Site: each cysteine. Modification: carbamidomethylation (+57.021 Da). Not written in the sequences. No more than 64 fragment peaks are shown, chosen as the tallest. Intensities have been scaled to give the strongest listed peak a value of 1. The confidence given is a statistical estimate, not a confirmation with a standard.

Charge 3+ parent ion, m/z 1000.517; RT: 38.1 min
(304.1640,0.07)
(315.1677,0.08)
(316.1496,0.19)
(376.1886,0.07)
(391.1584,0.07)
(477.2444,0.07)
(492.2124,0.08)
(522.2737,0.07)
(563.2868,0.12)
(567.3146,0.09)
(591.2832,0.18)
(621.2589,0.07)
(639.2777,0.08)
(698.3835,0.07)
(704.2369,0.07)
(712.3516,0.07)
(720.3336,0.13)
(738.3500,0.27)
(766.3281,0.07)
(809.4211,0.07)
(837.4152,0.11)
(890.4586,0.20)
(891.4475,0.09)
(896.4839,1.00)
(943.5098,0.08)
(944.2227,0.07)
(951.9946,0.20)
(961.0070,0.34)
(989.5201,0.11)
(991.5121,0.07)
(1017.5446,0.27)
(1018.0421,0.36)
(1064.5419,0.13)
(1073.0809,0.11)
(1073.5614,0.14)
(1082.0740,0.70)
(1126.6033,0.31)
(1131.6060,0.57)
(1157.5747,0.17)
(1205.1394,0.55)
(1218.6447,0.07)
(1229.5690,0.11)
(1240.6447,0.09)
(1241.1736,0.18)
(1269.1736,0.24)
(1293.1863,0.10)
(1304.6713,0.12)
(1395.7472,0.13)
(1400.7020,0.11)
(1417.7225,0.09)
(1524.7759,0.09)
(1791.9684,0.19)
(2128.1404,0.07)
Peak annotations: {"y16²⁺": 896.4839, "y19²⁺": 1082.0740, "y20²⁺": 1131.6060, "y21²⁺": 1205.1394, "y18²⁺ isotope": 1018.0421, "y17²⁺": 961.0070, "y9": 1126.6033, "b7": 738.3500, "y18²⁺": 1017.5446, "y23²⁺": 1269.1736, "y17-H2O²⁺": 951.9946, "y7": 890.4586, "b3": 316.1496, "y16": 1791.9684, "b6": 591.2832, "y19-NH3²⁺": 1073.5614, "b7-H2O": 720.3336, "y12": 1395.7472, "a6": 563.2868, "b8": 837.4152, "y19-H2O²⁺": 1073.0809, "y8": 989.5201, "internal-PGIEGL": 567.3146, "y13": 1524.7759, "y22²⁺": 1240.6447, "y2": 304.1640, "y12²⁺": 698.3835, "internal-FVE": 376.1886, "a8": 809.4211}
Putative IDs: {"VTDFGAFVEIEPGIEGLVHVSELKEER": 0.99}
Modifications: none
Bonds covered: 15 of 26
Protein: Small ribosomal subunit protein bS1 (BHS09_18710, A0A4Y6CGN8)
Organism: Myxococcus xanthus

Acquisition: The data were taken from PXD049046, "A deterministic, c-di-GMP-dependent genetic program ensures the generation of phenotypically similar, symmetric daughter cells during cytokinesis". Taxonomy: Myxococcus xanthus. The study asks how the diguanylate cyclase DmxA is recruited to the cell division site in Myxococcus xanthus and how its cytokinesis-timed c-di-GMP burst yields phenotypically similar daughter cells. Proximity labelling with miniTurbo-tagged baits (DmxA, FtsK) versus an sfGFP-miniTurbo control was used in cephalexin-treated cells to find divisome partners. Recorded for this sample: material: cells; treatment: biotin 100 µM and cephalexin 35 µg/ml; time: 4 h; medium: 1% CTT liquid medium; extract: streptavidin enrichment of biotinylated proteins, on-bead tryptic digest. The peptides come from proteins digested with trypsin. Spectra from Orbitrap Exploris 480, fragmentation method HCD.